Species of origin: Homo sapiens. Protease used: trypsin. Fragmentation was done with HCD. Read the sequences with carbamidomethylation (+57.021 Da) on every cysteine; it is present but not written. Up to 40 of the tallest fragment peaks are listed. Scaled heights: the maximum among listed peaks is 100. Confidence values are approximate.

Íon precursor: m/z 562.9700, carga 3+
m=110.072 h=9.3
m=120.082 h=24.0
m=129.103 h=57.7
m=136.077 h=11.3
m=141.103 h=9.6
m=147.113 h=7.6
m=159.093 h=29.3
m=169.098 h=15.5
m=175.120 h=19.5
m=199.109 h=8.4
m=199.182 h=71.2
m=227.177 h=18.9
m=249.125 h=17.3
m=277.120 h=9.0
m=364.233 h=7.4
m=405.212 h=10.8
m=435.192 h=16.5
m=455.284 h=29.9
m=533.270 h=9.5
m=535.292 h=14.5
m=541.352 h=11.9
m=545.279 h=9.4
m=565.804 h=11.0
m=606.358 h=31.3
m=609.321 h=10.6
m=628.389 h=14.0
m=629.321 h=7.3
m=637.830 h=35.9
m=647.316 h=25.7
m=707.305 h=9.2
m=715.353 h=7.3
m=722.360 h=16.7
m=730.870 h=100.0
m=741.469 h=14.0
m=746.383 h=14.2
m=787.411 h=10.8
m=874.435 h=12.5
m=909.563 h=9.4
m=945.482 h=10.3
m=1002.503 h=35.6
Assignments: 175.120 is y1 +R; 405.212 is y3 +TE; 533.270 is y4 +Q; 647.316 is y5 +N; 746.383 is y6 +V; 945.482 is y8 +AQ; 1002.503 is y9 +G; 565.804 is y10 2+ +K; 609.321 is y11 2+ +S; 637.830 is y12 2+ +G; 730.870 is y13 2+ +W; 787.411 is y14 2+ +L; 227.177 is b2 +LL; 629.321 is y12-NH3 2+; 722.360 is y13-NH3 2+; 199.182 is a2; 159.093 is imm(W)
ID: LLWGSKGAQVNQTER 90%
Share of listed intensity explained: 55% | Protein: Breast cancer anti-estrogen resistance protein 3 (BCAR3, O75815) | Protein positions: 786-800 | Observed mass: 1685.888 Da | Residues the ladder does not order: A8-Q9, T13-E14